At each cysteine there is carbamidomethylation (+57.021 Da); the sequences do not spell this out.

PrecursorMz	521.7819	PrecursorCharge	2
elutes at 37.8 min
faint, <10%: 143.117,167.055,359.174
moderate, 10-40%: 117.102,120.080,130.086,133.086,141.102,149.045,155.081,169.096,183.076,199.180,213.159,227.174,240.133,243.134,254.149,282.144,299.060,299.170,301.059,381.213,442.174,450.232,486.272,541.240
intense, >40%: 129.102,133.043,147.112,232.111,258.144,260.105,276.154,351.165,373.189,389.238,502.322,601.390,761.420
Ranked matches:
1. (-17.03)-QAVCVLIEK (99%)
PTMs: cyclisation to pyroglutamate on the N-terminus
Calculated monoisotopic mass: 1041.5529 Da
Matched intensity: 80%
Protein match: Tubulin-specific chaperone D (TBCD, Q9BTW9)
Protein's organism: Homo sapiens
Neutral mass: 1041.549 Da
Marked peaks:
* 133.043 = C(cam) immonium
* 502.322 = y4
* 276.154 = y2
* 761.420 = y6
* 258.144 = y2-H2O
* 147.112 = y1
* 389.238 = y3
* 260.105 = internal VC
* 373.189 = internal CVL
* 601.390 = y5
* 232.111 = internal VC-CO
* 129.102 = y1-H2O
* 442.174 = b4
* 254.149 = a3
* 130.086 = y1-NH3
* 282.144 = b3
* 183.076 = b2
* 199.180 = internal LI-CO
* 155.081 = a2
* 381.213 = y6^2
* 213.159 = internal VL
* 227.174 = internal LI
* 486.272 = internal CVLI
* 541.240 = b5
* 243.134 = internal IE
* 359.174 = internal VCV

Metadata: Sample source (organism): Homo sapiens. The sample: run type: fraction series; strain: HCCLM3; material: cells; health: hepatocellular carcinoma; method: Q Exactive, data-dependent LC-MS/MS. MS2 fragmentation method: HCD.